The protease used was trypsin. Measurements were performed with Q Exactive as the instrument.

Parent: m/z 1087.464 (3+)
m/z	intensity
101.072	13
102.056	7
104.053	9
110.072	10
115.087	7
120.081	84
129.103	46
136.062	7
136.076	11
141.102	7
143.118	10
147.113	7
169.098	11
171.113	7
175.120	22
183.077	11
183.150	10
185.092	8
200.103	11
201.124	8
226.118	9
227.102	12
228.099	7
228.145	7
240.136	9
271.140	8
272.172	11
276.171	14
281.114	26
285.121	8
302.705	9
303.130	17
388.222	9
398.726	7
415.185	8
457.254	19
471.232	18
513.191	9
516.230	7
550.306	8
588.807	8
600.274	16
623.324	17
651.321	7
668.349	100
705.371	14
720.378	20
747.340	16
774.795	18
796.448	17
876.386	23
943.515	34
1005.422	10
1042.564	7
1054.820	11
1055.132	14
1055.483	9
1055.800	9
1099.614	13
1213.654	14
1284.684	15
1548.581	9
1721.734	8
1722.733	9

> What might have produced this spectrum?
1) ARQDEFEES[Phospho]DDEDMAQANGVFKPNGPQR (prob. 0.90)

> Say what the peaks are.
Imm-Q: 101.072
Imm-E: 102.056
Imm-M: 104.053
Imm-F: 120.081
y1: 175.120
AQ internal: 200.103
PQ internal: 226.118
b2: 228.145
AQA internal: 271.140
FK internal: 276.171
y7++: 398.726
y4: 457.254
b4: 471.232
y10++: 550.306
b5: 600.274
y6-NH3: 651.321
y6: 668.349
b6: 747.340
b13-H3PO4++: 774.795
y7: 796.448
b7: 876.386
y8: 943.515
b8: 1005.422
y10: 1099.614
y11: 1213.654
y12: 1284.684
b13-H3PO4: 1548.581

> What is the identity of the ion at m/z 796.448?
m/z 796.448 is y7: the last 7 residues (KPNGPQR), charge 1+.

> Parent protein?
histone deacetylase (hda-3, Q7SEB0), residues 439 to 466.